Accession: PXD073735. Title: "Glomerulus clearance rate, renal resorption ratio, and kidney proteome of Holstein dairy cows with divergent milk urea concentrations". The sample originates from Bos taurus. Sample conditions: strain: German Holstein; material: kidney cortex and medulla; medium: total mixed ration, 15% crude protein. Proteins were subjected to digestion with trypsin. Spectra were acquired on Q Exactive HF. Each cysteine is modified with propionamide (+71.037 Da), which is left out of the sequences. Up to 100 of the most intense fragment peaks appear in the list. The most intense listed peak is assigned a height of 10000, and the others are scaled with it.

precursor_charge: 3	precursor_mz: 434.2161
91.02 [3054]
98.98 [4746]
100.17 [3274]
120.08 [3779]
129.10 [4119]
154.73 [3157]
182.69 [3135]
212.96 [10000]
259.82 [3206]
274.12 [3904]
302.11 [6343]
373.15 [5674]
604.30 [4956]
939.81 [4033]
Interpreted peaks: 129.10: y1-H2O; 274.12: a2; 302.11: b2; 373.15: b3; 604.30: y5
Peptide call: DWALPNPSWSK (0.90)
Modifications: none
Precursor mass error: +1.3 ppm
Explained intensity: 39%
Cleavages seen: 3 of 10
Source protein: Acyl-coenzyme A thioesterase THEM4 (THEM4, A1A4L1)
Taxon: Bos taurus
Neutral mass: 1299.626 Da
Residues the ladder does not order: D1-W2, L4-N6, P7-K11